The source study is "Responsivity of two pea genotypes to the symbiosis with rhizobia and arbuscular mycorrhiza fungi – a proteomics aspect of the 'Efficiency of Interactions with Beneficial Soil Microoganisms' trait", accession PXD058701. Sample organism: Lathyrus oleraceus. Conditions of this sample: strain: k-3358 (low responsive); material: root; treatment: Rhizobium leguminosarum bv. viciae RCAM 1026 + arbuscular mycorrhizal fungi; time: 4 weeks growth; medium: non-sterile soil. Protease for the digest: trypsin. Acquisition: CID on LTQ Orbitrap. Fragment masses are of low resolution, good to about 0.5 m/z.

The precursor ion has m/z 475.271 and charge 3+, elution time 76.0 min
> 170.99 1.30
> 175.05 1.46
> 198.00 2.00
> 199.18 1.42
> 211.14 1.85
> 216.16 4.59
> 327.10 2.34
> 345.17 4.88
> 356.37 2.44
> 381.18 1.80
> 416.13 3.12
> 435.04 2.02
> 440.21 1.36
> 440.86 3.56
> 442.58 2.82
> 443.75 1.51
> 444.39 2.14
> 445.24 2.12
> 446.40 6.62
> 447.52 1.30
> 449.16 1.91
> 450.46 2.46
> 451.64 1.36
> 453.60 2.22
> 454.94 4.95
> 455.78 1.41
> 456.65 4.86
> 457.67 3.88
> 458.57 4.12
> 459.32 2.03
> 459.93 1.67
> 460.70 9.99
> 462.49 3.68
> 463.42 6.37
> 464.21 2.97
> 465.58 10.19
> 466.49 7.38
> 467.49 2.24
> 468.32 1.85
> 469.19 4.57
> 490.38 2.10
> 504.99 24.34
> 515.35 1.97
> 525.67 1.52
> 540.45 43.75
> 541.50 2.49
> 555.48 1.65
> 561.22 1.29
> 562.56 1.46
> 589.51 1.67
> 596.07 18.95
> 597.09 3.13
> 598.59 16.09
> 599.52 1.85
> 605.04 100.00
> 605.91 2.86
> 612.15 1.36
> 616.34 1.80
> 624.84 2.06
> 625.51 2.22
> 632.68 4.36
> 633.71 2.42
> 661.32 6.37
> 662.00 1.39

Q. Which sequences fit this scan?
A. SKEAPAERPILGR, probability 99%

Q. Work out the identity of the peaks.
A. 605.04: y11^2, 540.45: y10^2 or b10^2, 504.99: y9^2, 596.07: y11-H2O^2, 216.16: b2, 416.13: b4, 356.37: y6^2

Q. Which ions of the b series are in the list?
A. b2 and b4.

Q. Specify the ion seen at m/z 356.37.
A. m/z 356.37 is y6^2: the last 6 residues (RPILGR), charge 2+.

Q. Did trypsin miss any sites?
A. The chain stayed uncut after K2, which makes 1.

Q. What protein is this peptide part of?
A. Obg-like ATPase 1 (KIW84_014590, A0A9D5BN33, Pisum sativum), residues 8 to 20.